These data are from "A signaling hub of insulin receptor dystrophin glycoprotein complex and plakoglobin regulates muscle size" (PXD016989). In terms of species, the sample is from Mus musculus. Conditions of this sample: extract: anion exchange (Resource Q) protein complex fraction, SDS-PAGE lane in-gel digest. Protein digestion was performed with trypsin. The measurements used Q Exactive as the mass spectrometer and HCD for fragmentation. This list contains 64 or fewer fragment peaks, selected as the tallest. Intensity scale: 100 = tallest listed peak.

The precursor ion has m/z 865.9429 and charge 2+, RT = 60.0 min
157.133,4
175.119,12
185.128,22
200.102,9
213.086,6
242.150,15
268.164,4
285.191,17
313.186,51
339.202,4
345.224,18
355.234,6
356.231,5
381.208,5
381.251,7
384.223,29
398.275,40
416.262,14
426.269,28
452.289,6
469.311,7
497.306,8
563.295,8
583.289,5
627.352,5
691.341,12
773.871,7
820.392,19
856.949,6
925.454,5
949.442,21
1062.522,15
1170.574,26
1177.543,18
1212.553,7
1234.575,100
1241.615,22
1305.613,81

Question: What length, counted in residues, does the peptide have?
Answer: The peptide has 17 residues.

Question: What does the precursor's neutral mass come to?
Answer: 1729.871 Da, i.e. (m/z − 1.00728) × 2.

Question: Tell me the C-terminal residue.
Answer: Arginine [R].

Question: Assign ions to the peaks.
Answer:
  175.119 y1 +R
  345.224 y3 +GL
  416.262 y4 +A
  563.295 y5 +M(ox)
  820.392 y7 +EQ
  949.442 y8 +E
  1062.522 y9 +L
  1177.543 y10 +S(fo)
  1234.575 y11 +G
  1305.613 y12 +A
  773.871 y15++ +AGL
  185.128 b2 +LA
  313.186 b4 +AG
  426.269 b5 +L
  497.306 b6 +A
  627.352 y6-CH4SO
  1170.574 y11-CH4SO
  1241.615 y12-CH4SO
  157.133 a2
  285.191 a4
  398.275 a5
  469.311 a6
  200.102 internal AAG
  242.150 internal AGL

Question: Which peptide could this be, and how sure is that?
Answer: LAAGLAGS(fo)LEEQM(ox)AGLR
Conf.: 90%